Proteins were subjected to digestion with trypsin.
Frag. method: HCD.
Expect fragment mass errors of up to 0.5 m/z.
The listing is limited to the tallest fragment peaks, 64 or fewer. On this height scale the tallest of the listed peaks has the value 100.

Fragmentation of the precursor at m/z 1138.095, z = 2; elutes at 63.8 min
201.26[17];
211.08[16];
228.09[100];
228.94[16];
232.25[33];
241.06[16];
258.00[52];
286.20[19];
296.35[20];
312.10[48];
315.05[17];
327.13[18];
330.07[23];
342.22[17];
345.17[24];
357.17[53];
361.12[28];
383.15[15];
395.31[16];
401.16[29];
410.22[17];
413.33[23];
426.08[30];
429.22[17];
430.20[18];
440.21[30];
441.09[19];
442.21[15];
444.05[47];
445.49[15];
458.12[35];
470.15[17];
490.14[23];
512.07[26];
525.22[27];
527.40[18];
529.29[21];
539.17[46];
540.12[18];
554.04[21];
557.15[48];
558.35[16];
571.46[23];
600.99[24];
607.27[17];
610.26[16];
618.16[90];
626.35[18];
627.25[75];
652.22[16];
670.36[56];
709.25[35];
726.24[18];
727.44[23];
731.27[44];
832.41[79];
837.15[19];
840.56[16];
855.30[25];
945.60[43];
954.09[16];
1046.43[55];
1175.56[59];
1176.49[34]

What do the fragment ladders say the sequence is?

Neutral precursor mass: 2274.175 Da, from m/z 1138.095 at charge 2+.

y fragments, read from the C-terminus, starting with one water and one proton (19.018):
y2 232.25: +213.23 = possibly G + R, or N + V (order not shown)
y3 361.12: +128.87 = E
y4 490.14: +129.02 = E
y5 618.16: +128.02 = K/Q
y6 731.27: +113.11 = L/I
y7 832.41: +101.14 = T
y8 945.60: +113.19 = L/I
y9 1046.43: +100.83 = T
y10 1175.56: +129.13 = E
Delta mass, final y ion to intact peptide (MH+): 1099.62 = a gap (residues unknown)

The b-ion series, read from the N-terminus, with a start of 1.007 (one proton):
b2 228.09: +227.08 = possibly A + R, or K/Q + V, or L/I + N (order not shown)
b3 357.17: +129.08 = E
b4 444.05: +86.88 = S
b5 557.15: +113.10 = L/I
b6 670.36: +113.21 = L/I

The complement of y 1175.56 lies 430.27 from b 670.36: a gap (residues unknown)

Partial sequence: [227.08 Da]ESLL[430.27 Da]ETLTL(K/Q)EE[213.23 Da]. L is written for L/I.

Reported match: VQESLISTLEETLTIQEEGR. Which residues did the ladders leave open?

227.08 Da is VQ, whose residues add up to 227.127.
430.27 Da is STLE, whose residues add up to 430.206.
213.23 Da is GR, whose residues add up to 213.123.
The peptide's calculated mass is 2274.159 Da.

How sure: 90%
Ions assigned:
  228.09 b2
  618.16 y5
  832.41 y7
  1175.56 y10
  670.36 b6
  1046.43 y9
  357.17 b3
  557.15 b5
  444.05 b4
  539.17 b5-H2O
  731.27 y6
  945.60 y8
  709.25 y12++
  1176.49 y10 isotope
  232.25 y2
  426.08 b4-H2O
  361.12 y3
  490.14 y4
  529.29 a5
  840.56 b8-H2O
  211.08 b2-NH3
  652.22 b6-H2O
  558.35 b5 isotope